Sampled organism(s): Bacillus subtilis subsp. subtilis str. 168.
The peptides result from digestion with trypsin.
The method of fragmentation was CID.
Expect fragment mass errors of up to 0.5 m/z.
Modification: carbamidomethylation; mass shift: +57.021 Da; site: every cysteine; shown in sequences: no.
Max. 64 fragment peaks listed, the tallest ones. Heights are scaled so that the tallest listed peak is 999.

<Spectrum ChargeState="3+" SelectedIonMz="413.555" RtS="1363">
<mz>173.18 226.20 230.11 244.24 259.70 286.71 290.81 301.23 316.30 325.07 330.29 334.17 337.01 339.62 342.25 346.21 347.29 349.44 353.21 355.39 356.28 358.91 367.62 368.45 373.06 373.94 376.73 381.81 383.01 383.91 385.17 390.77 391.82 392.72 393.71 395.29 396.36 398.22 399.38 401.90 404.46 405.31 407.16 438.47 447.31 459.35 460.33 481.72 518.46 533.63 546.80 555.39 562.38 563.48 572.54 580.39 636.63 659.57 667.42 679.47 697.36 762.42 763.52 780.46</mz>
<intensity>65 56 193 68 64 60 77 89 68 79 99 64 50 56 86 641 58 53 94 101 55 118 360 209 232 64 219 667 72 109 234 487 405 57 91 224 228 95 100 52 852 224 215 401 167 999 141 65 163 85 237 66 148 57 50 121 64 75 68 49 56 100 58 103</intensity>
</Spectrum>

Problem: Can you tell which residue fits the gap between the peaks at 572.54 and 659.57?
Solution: With a residue mass of 87.03, serine (S) matches the gap of 87.03.

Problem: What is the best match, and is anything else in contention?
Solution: GAHQADSLIAQK
Probability correct: 0.99
Also possible: none

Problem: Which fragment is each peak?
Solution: 290.81 = b(6)^2, 330.29 = y(6)^2, 334.17 = b(7)^2, 346.21 = y(3), 381.81 = b(8)-H2O^2, 390.77 = b(8)^2, 438.47 = b(9)-H2O^2, 447.31 = b(9)^2 or b(5)-H2O, 459.35 = y(4), 460.33 = y(4) iso1, 546.80 = b(11)^2 or y(10)-H2O^2, 572.54 = y(5), 580.39 = b(6), 659.57 = y(6), 667.42 = b(7), 762.42 = b(8)-H2O, 763.52 = b(8)-H2O iso1, 780.46 = b(8)

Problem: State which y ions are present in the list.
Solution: y3, y4, y5 and y6.

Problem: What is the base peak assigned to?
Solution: m/z 459.35 represents y(4), namely the last 4 residues (IAQK), charge 1+.